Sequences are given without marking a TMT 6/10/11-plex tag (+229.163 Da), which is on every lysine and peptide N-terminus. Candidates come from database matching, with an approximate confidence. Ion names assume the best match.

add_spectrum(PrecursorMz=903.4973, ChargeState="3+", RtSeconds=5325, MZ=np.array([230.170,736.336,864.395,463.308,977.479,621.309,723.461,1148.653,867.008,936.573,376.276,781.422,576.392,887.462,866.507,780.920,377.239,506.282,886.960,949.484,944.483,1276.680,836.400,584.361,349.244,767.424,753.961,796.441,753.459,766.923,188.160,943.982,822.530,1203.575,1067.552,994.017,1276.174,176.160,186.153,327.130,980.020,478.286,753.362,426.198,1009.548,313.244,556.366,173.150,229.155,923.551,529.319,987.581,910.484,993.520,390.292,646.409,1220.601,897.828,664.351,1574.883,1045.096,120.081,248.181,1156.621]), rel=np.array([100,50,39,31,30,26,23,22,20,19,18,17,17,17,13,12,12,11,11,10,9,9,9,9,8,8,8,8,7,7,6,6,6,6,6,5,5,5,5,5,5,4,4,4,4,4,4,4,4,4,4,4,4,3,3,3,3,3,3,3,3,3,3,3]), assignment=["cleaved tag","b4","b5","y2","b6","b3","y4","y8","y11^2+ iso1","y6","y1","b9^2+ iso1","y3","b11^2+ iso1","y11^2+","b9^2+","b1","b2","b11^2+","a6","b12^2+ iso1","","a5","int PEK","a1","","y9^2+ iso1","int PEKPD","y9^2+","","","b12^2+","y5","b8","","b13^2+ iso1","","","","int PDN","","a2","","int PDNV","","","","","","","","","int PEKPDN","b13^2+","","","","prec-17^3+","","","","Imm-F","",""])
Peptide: FEDDQLPEKPDNVFISK
Probability correct: 99%
Could also be: none in contention
Monoisotopic mass: 2707.4677 Da
Mass error: +0.9 ppm
Intensity explained: 84%
Backbone bonds with an ion: 14 of 16
Protein match: UDP-glycosyltransferase (Ugt35A1, Q9XYN4)
Position in protein: 337-353
Taxon: Drosophila melanogaster

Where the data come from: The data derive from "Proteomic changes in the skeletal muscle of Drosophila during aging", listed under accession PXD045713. Organism of origin: Drosophila melanogaster. Conditions of this sample: run type: fraction series; strain: w1118; material: thorax (skeletal muscle), male; mixed conditions: age 1 week and 8 weeks; fraction: 15. The proteins underwent trypsin digestion. Fragmentation by HCD; spectra measured on Orbitrap Fusion.